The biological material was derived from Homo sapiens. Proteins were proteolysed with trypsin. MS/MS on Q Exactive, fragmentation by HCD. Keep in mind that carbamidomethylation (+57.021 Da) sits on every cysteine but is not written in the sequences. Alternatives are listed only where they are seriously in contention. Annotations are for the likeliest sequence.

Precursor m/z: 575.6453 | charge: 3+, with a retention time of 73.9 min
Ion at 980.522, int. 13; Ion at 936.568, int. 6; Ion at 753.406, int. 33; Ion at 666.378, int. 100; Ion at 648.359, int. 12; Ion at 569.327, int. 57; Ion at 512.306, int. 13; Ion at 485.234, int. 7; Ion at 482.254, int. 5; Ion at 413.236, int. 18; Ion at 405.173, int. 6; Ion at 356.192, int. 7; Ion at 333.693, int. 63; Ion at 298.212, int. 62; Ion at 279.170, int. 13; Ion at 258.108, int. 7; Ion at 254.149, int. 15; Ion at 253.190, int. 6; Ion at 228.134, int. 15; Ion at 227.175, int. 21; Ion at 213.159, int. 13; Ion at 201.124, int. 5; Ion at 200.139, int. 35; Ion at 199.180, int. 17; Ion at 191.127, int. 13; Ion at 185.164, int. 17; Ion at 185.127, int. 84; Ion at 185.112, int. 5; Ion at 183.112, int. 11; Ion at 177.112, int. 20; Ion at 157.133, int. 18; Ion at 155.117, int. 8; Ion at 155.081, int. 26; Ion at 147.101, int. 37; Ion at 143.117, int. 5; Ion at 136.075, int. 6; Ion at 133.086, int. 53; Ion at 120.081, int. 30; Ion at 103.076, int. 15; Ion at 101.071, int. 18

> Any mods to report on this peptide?
Yes. Modification list: a heavy SILAC label on R16.

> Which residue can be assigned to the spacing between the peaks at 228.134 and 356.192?
The residue mass of glutamine (Q) is 128.059, which matches the gap of 128.058.

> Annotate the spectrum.
185.127,y1 +R[Label:13C(6)15N(4)]
413.236,y3 +LD
512.306,y4 +V
569.327,y5 +G
666.378,y6 +P
333.693,y6^2
753.406,y7 +S
228.134,b2 +NL
356.192,b3 +Q
485.234,b4 +E
482.254,y10-NH3^2
200.139,a2
155.081,PG internal
183.112,LS-H2O internal
185.164,VL-CO internal
201.124,LS internal
213.159,VL internal
254.149,PGV internal
258.108,QE internal
405.173,QEF internal
101.071,immonium Q
120.081,immonium F

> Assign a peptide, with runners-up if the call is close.
NLQEFLGGLSPGVLDR[Label:13C(6)15N(4)]
Reliability: near certain

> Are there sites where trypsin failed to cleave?
There are none.

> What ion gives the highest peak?
mz=666.378; ion=y6; description=the last 6 residues (PGVLDR), charge 1+